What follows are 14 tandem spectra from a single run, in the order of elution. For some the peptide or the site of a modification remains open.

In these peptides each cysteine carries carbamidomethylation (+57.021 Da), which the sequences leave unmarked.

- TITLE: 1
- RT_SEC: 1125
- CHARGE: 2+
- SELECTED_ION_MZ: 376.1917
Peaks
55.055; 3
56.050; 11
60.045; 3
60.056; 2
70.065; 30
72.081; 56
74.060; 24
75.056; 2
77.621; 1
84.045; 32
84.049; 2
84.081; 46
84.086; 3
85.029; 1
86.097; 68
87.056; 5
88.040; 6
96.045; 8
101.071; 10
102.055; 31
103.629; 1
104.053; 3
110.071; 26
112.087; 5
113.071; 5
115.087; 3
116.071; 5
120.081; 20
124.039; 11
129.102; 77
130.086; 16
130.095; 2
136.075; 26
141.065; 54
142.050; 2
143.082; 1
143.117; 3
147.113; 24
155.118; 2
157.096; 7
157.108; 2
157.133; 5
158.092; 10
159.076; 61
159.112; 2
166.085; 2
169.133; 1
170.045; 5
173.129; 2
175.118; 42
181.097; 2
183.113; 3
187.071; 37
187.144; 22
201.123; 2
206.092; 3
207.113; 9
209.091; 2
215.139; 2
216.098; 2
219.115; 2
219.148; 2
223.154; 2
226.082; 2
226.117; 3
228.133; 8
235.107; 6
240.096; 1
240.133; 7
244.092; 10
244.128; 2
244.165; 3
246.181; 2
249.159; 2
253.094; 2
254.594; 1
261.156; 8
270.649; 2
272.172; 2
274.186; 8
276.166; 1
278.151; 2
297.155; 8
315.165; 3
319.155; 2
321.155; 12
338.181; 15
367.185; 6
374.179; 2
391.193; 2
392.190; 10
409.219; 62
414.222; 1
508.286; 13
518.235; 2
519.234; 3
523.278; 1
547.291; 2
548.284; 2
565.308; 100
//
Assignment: GEGVAYR [0.85]; anything else [0.15]
Molecular formula: C32H50N10O11 | Precursor neutral mass: 750.369 Da
Fragment matches: y5+ (565.308); y3+ (409.219); a2+ (159.076); imm(V) (72.081); y1+ (175.118); b2+ (187.071); imm(E-H2O) (84.045); imm(E) (102.055); imm(Y) (136.075); y2+ (338.181); y4+ (508.286); y2-NH3+ (321.155); b3+ (244.092); y3-NH3+ (392.190); y1-NH3+ (158.092); int. GVA (228.133); precursor-H2O++ (367.185); imm(R-NH3) (112.087); y5-NH3+ (548.284); b3-H2O+ (226.082); a3+ (216.098); y1-H2O+ (157.108)

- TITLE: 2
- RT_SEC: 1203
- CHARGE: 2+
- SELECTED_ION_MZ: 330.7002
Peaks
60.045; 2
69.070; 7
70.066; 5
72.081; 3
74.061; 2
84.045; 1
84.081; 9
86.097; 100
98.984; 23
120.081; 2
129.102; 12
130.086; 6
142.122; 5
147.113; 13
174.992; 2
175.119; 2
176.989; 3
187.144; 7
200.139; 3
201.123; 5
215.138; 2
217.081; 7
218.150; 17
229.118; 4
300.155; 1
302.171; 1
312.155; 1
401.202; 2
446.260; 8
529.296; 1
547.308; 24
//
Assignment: none found
Precursor neutral mass: 659.386 Da

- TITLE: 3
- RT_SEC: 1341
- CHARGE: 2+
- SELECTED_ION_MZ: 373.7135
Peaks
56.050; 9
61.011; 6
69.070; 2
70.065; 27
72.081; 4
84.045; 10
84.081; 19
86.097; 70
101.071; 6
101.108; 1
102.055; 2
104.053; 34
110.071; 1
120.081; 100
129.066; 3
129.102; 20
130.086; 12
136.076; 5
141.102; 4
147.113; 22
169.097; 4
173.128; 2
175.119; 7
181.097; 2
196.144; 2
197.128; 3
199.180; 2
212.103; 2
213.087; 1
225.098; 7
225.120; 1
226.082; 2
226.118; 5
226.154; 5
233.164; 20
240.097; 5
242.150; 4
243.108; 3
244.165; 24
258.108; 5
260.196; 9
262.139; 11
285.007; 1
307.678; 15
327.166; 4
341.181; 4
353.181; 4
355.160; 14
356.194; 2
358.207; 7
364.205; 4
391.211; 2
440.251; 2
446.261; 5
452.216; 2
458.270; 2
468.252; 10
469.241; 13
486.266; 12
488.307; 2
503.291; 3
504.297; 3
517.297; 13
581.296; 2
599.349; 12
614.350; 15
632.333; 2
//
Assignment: not identified
Precursor neutral mass: 745.412 Da

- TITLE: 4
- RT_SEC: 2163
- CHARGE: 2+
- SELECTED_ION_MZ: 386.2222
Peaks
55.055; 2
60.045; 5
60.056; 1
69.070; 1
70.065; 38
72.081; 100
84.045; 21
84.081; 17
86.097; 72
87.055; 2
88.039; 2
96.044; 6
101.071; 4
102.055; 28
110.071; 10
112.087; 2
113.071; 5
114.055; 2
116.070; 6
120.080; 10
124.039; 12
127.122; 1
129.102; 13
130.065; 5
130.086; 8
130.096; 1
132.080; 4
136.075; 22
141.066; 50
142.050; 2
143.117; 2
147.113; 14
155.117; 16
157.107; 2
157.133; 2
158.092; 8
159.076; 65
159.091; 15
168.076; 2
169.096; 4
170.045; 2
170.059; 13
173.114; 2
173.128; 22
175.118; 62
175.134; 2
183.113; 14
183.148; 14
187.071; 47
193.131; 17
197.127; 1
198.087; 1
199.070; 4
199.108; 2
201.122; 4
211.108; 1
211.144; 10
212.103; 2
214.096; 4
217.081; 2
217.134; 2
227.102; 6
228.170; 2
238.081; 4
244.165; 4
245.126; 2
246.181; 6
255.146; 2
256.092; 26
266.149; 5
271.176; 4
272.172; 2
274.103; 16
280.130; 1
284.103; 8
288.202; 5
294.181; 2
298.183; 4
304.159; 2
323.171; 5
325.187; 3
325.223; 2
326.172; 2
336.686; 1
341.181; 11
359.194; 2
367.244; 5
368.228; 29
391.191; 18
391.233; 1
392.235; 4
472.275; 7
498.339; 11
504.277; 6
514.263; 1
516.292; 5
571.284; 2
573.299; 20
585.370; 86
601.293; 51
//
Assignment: not identified
Precursor neutral mass: 770.430 Da

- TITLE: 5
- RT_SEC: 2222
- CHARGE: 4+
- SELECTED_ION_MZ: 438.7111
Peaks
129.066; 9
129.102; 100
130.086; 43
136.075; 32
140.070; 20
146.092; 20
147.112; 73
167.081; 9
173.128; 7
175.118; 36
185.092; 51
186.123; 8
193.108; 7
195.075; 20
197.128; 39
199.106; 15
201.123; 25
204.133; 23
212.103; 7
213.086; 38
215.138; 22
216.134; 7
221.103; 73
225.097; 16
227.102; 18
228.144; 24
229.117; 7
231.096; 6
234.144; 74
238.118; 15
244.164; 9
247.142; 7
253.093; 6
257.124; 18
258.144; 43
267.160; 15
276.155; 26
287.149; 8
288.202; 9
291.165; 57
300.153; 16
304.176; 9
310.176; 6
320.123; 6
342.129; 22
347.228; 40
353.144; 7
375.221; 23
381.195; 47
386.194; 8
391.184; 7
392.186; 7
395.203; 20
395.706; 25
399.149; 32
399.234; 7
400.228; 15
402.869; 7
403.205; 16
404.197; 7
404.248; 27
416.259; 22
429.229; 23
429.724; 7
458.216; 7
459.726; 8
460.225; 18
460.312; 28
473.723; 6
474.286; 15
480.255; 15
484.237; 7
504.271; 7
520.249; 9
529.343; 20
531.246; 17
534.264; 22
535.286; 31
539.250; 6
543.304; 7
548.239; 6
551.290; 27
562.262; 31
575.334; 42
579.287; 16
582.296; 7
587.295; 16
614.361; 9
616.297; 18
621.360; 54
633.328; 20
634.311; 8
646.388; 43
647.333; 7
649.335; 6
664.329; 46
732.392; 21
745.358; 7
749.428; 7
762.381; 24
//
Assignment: no peptide assigned
Precursor neutral mass: 1750.815 Da

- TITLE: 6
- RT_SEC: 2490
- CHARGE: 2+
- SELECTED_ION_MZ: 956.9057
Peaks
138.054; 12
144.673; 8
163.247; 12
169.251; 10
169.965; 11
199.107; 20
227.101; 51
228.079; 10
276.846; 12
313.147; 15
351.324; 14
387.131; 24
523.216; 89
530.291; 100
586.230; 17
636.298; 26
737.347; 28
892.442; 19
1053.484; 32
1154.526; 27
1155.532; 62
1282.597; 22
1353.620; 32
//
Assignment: unknown
Precursor neutral mass: 1911.797 Da
Some peaks fit a peptide that may have been co-isolated: GDPECAQTSTQTISCEK/2 at m/z 956.40, with y4+ (523.216); y5+ (636.298); y6+ (737.347); y9+ (1053.484); y11+ (1282.597)

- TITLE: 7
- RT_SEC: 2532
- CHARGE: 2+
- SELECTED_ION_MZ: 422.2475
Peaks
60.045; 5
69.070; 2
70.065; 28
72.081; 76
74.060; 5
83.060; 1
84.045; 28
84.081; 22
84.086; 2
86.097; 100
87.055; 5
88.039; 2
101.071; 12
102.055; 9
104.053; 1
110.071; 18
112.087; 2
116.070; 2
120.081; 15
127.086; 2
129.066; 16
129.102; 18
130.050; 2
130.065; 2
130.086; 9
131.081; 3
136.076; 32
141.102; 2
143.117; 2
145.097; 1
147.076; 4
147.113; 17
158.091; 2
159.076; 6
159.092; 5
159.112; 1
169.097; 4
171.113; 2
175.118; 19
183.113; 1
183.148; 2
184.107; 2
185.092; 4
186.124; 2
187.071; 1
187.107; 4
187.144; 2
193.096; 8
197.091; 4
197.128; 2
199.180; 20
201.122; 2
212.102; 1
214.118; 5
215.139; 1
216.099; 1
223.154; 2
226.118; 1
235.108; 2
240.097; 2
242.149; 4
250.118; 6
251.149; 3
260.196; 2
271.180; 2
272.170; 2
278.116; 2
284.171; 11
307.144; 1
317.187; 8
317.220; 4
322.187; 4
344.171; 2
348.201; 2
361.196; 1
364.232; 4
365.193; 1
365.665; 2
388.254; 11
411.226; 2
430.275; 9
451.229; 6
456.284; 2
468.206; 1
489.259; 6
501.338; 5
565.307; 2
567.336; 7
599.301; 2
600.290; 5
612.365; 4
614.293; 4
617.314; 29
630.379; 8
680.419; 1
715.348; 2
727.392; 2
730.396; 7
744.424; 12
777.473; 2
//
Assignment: VNELAGIK [0.90]
Molecular formula: C37H66N10O12 | Precursor neutral mass: 842.480 Da
Fragment matches: imm(L/I) (86.097); imm(V) (72.081); imm(E-H2O) (84.045); imm(K-NH3) (84.081); y1-H2O+ (129.102); y1+ (147.113); y7+ (744.424); y4+ (388.254); y1-NH3+ (130.086); imm(E) (102.055); y6+ (630.379); b2+ (214.118); imm(N) (87.055); y5+ (501.338); y3+ (317.220); int. LAG (242.149); b2-NH3+ (197.091); y6-H2O+ (612.365); y7-NH3+ (727.392); y2+ (260.196); a2+ (186.124)

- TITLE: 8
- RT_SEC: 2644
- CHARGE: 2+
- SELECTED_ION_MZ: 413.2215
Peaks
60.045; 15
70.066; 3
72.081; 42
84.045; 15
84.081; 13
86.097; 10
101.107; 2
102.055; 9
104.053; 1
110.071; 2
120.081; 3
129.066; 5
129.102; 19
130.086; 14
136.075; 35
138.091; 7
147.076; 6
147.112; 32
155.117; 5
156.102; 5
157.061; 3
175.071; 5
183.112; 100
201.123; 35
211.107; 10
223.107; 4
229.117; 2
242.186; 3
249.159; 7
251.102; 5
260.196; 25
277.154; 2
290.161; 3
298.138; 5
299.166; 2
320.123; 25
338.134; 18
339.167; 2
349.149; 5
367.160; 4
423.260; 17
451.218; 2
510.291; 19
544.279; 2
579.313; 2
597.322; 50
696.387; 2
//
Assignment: EVSSYLK [0.95]
Molecular formula: C37H60N8O13 | Precursor neutral mass: 824.428 Da
Fragment matches: y5+ (597.322); imm(V) (72.081); a2+ (201.123); imm(Y) (136.075); y1+ (147.112); int. SSY-H2O (320.123); y2+ (260.196); y4+ (510.291); y1-H2O+ (129.102); int. SSY (338.134); y3+ (423.260); imm(S) (60.045); imm(E-H2O) (84.045); y1-NH3+ (130.086); imm(K-NH3) (84.081); b2-H2O+ (211.107); imm(L/I) (86.097); a1+ (102.055); int. YL-CO (249.159); int. SS-CO (147.076); int. SS (175.071); int. SY (251.102); b3-H2O+ (298.138); int. SY-CO (223.107); y2-H2O+ (242.186); int. SS-H2O (157.061); y5-H2O++ (290.161); int. SSYL (451.218); y5-H2O+ (579.313); int. YL (277.154); y5++ (299.166); imm(K) (101.107); b2+ (229.117); y6+ (696.387)

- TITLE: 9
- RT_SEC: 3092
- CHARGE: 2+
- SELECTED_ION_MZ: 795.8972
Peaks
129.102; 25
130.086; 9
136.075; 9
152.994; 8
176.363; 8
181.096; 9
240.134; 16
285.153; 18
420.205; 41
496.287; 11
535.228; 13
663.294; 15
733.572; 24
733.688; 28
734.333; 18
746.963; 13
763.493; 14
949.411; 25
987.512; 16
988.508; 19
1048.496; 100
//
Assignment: unassigned
Precursor neutral mass: 1589.780 Da

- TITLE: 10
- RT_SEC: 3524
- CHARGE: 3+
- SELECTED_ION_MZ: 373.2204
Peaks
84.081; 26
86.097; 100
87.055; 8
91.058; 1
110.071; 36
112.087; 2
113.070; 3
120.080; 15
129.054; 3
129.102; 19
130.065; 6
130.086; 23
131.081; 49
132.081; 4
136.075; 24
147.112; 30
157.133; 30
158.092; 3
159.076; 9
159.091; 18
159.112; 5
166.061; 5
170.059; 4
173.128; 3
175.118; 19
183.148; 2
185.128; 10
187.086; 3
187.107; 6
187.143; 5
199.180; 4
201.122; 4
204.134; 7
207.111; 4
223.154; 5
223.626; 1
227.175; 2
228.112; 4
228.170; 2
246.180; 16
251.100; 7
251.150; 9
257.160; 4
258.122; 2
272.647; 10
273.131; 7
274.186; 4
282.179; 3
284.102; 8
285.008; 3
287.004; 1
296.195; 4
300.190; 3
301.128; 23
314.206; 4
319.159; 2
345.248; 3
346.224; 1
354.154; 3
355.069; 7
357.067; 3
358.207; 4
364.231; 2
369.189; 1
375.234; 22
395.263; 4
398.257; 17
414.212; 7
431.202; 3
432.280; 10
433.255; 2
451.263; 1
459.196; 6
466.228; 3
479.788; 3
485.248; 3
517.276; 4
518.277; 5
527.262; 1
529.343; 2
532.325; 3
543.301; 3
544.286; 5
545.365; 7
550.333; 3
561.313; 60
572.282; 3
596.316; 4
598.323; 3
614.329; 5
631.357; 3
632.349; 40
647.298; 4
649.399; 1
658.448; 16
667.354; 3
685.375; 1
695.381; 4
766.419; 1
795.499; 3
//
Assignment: not identified
Precursor neutral mass: 1116.639 Da

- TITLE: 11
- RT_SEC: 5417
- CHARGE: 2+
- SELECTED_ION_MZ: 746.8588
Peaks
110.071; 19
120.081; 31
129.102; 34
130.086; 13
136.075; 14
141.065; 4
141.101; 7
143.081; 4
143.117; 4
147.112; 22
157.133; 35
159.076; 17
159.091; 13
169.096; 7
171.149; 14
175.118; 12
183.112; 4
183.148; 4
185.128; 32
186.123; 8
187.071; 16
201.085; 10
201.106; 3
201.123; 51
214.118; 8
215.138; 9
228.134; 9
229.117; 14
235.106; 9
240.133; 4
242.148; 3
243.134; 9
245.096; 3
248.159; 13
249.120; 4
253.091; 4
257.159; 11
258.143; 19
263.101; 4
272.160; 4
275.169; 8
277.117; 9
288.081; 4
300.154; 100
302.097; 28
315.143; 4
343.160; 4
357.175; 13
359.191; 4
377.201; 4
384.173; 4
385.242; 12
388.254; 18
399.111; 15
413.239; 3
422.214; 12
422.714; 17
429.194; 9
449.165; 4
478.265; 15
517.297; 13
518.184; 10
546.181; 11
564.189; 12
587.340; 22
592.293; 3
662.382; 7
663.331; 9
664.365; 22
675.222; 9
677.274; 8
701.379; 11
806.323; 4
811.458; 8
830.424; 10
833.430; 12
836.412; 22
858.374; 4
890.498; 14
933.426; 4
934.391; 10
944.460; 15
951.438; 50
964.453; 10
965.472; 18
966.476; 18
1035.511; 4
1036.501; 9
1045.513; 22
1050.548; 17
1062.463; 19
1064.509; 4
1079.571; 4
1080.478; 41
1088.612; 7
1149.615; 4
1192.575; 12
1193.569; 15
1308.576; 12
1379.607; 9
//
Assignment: unidentified
Precursor neutral mass: 1491.703 Da

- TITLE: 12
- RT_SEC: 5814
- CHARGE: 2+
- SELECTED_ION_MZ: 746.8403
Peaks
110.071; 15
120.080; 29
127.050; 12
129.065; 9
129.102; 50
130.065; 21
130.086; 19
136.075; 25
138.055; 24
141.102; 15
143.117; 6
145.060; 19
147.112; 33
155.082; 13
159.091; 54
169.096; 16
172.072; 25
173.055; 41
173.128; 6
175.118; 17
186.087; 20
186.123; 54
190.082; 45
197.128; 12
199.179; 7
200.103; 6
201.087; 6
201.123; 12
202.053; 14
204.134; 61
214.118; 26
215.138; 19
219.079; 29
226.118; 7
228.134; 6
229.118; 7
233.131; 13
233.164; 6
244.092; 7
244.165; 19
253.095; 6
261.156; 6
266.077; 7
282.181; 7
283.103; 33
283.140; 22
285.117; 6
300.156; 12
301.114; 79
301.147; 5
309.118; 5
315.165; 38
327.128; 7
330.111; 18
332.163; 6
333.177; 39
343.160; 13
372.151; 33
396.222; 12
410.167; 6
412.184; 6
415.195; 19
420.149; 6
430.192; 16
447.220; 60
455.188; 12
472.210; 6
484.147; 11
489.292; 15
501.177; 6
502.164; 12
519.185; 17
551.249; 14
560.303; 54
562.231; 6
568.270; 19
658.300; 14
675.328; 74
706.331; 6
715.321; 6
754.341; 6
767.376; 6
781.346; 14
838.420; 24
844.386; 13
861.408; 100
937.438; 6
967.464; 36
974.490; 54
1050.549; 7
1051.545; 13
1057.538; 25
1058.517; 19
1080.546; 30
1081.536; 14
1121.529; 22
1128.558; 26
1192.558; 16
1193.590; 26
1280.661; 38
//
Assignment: unidentified
Precursor neutral mass: 1491.666 Da
Some peaks fit a peptide that may have been co-isolated: NVSLLEAYDKWR/2 at m/z 747.39, with y1+ (175.118); b2+ (214.118); y3+ (489.292); y6+ (838.420); y7+ (967.464); y8+ (1080.546); y10+ (1280.661)

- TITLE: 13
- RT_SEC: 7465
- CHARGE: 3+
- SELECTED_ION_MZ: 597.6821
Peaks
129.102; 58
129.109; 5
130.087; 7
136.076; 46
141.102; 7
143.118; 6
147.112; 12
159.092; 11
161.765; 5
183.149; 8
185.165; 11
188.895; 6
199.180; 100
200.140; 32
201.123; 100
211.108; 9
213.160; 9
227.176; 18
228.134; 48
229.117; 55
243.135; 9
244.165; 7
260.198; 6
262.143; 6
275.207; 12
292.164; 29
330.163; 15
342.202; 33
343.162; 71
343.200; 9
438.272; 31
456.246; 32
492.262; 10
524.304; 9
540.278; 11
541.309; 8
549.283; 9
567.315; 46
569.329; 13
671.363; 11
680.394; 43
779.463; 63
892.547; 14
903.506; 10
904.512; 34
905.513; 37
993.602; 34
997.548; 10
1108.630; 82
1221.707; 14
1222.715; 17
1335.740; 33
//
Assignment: not identified
Precursor neutral mass: 1790.024 Da

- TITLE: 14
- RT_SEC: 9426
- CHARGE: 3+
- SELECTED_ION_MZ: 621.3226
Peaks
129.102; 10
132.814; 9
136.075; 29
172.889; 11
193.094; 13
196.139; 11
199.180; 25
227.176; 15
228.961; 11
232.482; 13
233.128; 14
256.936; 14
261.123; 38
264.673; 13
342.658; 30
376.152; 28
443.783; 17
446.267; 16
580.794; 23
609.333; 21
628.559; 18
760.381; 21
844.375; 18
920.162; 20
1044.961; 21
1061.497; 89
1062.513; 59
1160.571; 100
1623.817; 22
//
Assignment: unassigned
Precursor neutral mass: 1860.946 Da

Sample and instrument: The origin of the sample is Mytilus edulis. Sample details: material: digestive gland mitochondria; extract: phosphoprotein enrichment; treatment: normoxic control. The protein sample was treated with trypsin for digestion. MS instrument: Q Exactive.